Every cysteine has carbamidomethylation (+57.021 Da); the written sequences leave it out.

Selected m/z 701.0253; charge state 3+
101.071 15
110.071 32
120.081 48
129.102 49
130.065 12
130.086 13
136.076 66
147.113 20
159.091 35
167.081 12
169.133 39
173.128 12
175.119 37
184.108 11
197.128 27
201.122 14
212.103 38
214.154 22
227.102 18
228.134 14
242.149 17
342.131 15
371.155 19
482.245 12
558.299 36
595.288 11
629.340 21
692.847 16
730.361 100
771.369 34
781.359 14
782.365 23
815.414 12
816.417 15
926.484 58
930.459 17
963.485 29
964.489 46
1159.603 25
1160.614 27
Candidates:
#1 GKEFQFLNPNPVPEDLEK (0.60)
Peak labels:
- imm. Q, 101.07
- imm. F, 120.08
- y1-H2O, 129.10
- y1-NH3, 130.09
- y1, 147.11
- internal PED, 342.13
- y6, 730.36
- y8, 926.48
- b8, 964.49
Looks chimeric with: HGETLGWPEYNWAPNTAR [z=3] - y1 175.12, y5 558.30, y6 629.34, b7 781.36, y7 815.41

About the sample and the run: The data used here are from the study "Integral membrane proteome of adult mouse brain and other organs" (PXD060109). Taxonomy: Mus musculus. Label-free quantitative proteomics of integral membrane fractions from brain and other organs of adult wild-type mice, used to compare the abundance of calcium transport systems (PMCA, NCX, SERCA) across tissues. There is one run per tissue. Sample conditions: genotype: wild type; material: intestine; extract: integral membrane fraction (carbonate-extracted); time: adult. Peptides were generated by digestion with trypsin.